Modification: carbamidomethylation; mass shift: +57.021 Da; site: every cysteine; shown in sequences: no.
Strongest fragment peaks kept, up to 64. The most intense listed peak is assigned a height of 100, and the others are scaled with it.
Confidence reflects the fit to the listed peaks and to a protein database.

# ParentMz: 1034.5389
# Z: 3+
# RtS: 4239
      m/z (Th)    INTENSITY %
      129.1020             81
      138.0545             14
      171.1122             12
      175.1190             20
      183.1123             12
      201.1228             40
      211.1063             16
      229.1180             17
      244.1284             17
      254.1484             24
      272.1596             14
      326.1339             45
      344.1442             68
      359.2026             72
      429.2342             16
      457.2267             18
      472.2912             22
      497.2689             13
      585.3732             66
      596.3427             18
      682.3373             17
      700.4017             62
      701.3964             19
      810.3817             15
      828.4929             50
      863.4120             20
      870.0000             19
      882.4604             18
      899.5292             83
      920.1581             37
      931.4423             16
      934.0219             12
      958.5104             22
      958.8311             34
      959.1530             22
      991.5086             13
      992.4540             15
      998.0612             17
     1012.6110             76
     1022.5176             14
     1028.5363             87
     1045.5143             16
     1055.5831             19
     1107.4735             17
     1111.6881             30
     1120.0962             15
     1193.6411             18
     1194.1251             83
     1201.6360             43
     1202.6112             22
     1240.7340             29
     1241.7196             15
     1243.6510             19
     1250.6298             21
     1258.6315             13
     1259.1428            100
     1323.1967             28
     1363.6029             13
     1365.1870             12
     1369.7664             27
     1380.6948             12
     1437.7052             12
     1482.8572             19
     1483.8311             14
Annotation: 175.12: y1 | 359.20: y3 | 472.29: y4 | 585.37: y5 | 700.40: y6 | 828.49: y7 | 899.53: y8 | 1012.61: y9 | 1111.69: y10 | 1240.73: y11 | 1369.77: y12 | 1482.86: y13 | 870.00: y15++ | 934.02: y16++ | 998.06: y17++ | 1055.58: y18++ | 1120.10: y19++ | 1201.64: y20++ | 1323.20: y22++ | 920.16: y23+++ | 229.12: b2 | 344.14: b3 | 457.23: b4 | 863.41: b7 | 992.45: b8 | 1107.47: b9 | 1363.60: b11 | 810.38: b13++ | 931.44: b15++ | 1045.51: b17++ | 1259.14: b21++ | 211.11: b2-H2O | 326.13: b3-H2O | 682.34: b6-H2O | 1250.63: b21-NH3++ | 201.12: a2 | 429.23: a4 | 1028.54: parent-H2O+++ | 244.13: int. KD
Top candidate: EVDLKDYEDQQKQLEQ(+0.98)VIAKDLLPSR, 0.99
PTMs: deamidation on Q16; Cleavages seen: 21 of 25; Protein: Fibrinogen alpha chain (FGA, P02671); Organism: Homo sapiens; Measured neutral mass: 3100.595 Da; Residues whose order the peaks leave open: E1-V2, K5-D6, K12-Q13, P24-S25

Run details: Sample origin: Homo sapiens. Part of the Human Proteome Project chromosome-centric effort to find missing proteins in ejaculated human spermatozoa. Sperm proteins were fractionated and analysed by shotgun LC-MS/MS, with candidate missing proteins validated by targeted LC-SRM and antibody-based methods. Proteolysis was carried out with trypsin. Peptide fragmentation: HCD.